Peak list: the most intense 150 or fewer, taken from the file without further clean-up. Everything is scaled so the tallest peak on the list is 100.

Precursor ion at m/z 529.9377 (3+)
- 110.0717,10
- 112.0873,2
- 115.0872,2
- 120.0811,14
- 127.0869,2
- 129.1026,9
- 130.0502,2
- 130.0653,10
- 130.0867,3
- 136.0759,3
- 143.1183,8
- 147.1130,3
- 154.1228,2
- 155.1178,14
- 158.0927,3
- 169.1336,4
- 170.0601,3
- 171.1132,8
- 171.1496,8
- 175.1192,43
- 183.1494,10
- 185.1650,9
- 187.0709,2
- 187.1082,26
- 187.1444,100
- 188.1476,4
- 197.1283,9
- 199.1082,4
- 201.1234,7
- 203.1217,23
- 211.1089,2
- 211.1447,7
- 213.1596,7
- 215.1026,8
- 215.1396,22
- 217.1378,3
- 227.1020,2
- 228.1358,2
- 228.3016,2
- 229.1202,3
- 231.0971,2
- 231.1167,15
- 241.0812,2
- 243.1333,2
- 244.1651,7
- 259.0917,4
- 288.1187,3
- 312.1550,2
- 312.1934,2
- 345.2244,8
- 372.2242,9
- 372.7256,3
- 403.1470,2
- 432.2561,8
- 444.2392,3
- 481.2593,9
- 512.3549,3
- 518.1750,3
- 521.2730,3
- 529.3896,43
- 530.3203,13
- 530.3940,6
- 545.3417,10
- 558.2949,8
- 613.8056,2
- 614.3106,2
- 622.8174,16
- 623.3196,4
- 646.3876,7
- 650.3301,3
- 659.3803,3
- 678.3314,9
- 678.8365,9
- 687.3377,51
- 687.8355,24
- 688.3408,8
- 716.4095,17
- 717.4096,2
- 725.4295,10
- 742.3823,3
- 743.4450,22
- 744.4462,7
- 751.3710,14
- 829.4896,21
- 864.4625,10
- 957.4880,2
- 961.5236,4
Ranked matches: {"DVDDTGEIPTISAVR": "90%", "TLEEVEQALERDR": "5%"}
Different peptides fit this precursor.
Mass error: +7.9 ppm | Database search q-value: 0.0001 | Order not shown by the fragments: D1-V2, D3-I8, A13-V14
Annotation under the best match:
mz,ion
175.1192,y1
187.1082,a2
743.4450,y7
725.4295,y7-H2O
545.3417,y5
372.2242,y7^2+
678.8365,y13-NH3^2+
345.2244,y3
432.2561,y4
215.1026,b2
744.4462,y7 13C
646.3876,y6
288.1187,internal TGE
372.7256,y7^2+ 13C
158.0927,y1-NH3
312.1934,internal IPT
403.1470,internal DTGE
112.0873,immonium R-NH3

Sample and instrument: In terms of species, the sample is from Paracoccus denitrificans PD1222. Experimental condition: strain: PD1222; material: cells; time: mid-exponential phase; extract: SDS lysate, tryptic peptides (SP3). The protease here was trypsin. The instrument used was Q Exactive.